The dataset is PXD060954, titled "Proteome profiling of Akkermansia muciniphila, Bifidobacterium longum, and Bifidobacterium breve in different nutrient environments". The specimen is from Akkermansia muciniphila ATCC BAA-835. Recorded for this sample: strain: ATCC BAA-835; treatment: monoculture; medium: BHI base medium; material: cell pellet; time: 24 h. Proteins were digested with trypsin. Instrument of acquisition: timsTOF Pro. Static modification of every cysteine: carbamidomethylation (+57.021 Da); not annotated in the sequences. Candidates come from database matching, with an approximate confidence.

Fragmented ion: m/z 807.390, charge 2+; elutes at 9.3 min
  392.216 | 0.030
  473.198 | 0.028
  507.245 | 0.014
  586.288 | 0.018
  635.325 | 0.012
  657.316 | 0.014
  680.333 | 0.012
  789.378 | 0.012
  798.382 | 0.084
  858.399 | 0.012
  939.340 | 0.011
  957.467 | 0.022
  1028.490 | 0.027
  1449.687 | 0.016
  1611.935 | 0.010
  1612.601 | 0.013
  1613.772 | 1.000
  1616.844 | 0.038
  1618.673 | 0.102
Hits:
  ESQQIAVDHVDSGTK	almost certain
Calculated monoisotopic mass: 1612.7693 Da | Explained intensity: 87% | Bonds covered: 7 of 14 | From protein: Phage major capsid protein (Amuc_1497, B2UL46) | Measured neutral mass: 1612.765 Da | Stretches of unproven order: E1-Q3, D8-V10, S12-K15
Ion assignments:
- 392.216: y_4
- 507.245: y_5
- 858.399: y_8
- 957.467: y_9
- 1028.490: y_10
- 635.325: y_12 2+
- 473.198: b_4
- 586.288: b_5
- 657.316: b_6
- 1449.687: b_14-H2O
- 798.382: parent-H2O 2+
- 1613.772: parent